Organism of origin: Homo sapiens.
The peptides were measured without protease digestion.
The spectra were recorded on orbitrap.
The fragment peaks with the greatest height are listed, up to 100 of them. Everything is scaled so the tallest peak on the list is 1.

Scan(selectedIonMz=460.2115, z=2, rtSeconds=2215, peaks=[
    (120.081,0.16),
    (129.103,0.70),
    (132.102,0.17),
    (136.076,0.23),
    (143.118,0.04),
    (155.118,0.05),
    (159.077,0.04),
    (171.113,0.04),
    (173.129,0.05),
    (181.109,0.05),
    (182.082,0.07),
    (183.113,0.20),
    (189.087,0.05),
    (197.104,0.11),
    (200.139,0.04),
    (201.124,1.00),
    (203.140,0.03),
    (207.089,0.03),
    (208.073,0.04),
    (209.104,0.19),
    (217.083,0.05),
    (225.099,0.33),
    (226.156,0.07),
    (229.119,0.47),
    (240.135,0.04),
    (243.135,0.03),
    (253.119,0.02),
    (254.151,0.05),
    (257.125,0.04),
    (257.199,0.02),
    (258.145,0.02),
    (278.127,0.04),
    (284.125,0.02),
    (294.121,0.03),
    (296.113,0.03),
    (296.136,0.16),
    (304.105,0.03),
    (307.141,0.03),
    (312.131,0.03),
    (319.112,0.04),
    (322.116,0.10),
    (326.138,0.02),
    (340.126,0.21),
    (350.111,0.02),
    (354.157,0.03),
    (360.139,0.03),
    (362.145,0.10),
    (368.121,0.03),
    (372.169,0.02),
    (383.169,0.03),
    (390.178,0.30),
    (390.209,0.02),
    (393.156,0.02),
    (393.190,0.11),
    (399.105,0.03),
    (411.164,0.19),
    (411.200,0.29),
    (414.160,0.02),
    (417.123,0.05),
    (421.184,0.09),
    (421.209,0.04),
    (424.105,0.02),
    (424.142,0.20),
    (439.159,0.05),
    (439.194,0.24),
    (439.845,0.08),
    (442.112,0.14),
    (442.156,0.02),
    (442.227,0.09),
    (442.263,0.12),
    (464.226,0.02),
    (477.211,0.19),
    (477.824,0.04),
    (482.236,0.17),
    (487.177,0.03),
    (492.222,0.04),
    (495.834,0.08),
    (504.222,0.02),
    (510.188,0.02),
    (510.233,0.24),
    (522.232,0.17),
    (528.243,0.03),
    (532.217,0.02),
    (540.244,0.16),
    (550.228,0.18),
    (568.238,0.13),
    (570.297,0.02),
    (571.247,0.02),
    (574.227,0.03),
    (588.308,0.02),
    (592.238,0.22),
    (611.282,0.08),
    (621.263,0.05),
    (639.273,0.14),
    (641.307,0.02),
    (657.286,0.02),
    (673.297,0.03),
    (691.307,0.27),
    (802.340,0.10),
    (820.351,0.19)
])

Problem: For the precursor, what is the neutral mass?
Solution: Take the m/z, subtract 1.00728, multiply what remains by 2, and you get 918.408 Da.

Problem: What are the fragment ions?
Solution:
- imm(Y), 136.076
- y1, 182.082
- a2, 201.124
- b2, 229.119
- y2, 253.119
- internal-SHA-H2O, 278.127
- internal-SHA, 296.136
- internal-DSH-H2O, 322.116
- internal-DSH, 340.126
- y3-H2O, 372.169
- y3, 390.178
- internal-DSHA, 411.164
- internal-VDSH, 439.194
- y4, 477.211
- y5-H2O, 574.227
- y5, 592.238
- y6-H2O, 673.297
- y6, 691.307
- y7-H2O, 802.340
- y7, 820.351

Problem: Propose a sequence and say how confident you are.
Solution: VEVDSHAY
Probability: 0.99